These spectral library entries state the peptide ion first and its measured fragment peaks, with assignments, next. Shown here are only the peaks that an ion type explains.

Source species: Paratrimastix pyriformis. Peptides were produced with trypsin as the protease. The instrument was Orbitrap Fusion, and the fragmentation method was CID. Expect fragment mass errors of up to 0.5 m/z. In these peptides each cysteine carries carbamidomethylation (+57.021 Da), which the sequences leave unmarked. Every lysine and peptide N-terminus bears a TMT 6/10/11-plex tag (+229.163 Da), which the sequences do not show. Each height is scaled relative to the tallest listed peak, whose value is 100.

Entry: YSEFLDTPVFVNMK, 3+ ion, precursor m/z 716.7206
BEGIN PEAKS
[376.30,53] [y(1)]
[377.23,11] [y(1) iso1]
[507.33,38] [y(2)]
[532.50,60] [y(7)^2]
[534.39,11] [b(7)-H2O^2]
[543.58,32] [b(7)^2]
[583.11,45] [y(8)^2]
[604.32,13] [y(3)-NH3]
[621.37,97] [y(3)]
[622.42,28] [y(3) iso1]
[641.63,72] [b(9)^2]
[703.41,9] [y(4)-NH3]
[755.55,13] [b(11)-H2O^2]
[756.30,13] [b(4)]
[764.83,100] [b(11)^2]
[812.66,7] [b(12)-H2O^2]
[850.50,7] [y(5)-NH3]
[867.53,27] [y(5)]
[868.52,11] [y(5) iso1]
[869.45,18] [b(5)]
[870.50,8] [b(5) iso1]
[887.36,98] [b(13)^2]
[984.60,17] [b(6)]
[985.61,10] [b(6) iso1]
[1063.72,9] [y(7)]
[1064.74,7] [y(7) iso1]
[1067.58,7] [b(7)-H2O]
[1085.64,51] [b(7)]
[1281.81,15] [b(9)]
END PEAKS
Confidence in the match: 99%

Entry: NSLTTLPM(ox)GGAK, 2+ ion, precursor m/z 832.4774
BEGIN PEAKS
[431.23,10] [b(2)]
[504.33,9] [y(3)]
[645.33,24] [b(4)]
[728.41,14] [b(5)-H2O]
[746.42,37] [b(5)]
[805.45,100] [y(6)]
[823.69,44] [p-H2O^2]
[859.55,90] [b(6)]
[1120.80,21] [y(9)]
END PEAKS
Confidence in the match: 99%